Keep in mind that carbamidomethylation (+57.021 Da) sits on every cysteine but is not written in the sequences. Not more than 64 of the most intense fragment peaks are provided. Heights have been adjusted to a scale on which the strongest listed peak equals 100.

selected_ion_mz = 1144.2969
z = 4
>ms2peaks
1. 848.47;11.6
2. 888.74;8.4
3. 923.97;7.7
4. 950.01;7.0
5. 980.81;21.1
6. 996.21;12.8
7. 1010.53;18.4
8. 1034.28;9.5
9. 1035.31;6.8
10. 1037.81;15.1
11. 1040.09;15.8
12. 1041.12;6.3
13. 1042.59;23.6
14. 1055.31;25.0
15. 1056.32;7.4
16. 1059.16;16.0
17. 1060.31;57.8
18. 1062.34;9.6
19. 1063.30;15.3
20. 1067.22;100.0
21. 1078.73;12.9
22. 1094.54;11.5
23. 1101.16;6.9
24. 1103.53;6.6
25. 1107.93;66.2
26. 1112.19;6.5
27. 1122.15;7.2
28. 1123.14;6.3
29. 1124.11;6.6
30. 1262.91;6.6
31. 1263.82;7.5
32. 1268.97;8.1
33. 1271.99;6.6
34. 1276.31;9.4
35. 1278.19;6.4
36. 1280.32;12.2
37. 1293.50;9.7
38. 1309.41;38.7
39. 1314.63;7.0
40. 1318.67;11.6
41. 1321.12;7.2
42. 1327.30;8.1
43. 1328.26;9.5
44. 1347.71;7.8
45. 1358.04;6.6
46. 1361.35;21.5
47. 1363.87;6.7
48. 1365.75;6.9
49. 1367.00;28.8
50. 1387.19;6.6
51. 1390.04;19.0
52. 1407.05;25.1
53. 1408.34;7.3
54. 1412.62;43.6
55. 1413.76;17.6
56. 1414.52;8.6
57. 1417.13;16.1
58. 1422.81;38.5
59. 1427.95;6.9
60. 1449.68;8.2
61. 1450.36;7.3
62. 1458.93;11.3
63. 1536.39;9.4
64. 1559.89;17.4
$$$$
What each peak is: none made
First choice: unknown
Measured neutral mass: 4573.158 Da

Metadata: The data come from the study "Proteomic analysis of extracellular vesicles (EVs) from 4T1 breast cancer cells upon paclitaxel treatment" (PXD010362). organism=Mus musculus. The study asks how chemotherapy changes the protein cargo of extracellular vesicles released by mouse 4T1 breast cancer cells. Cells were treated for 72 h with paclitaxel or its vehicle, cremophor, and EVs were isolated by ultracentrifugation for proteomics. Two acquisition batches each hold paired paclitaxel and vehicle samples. Recorded for this sample: strain: 4T1; material: extracellular vesicles; treatment: paclitaxel; time: 72 h; medium: EV-depleted medium with 5% FBS. The instrument in this experiment was LTQ Orbitrap Elite. MS2 resolution: low (0.5 m/z tolerance).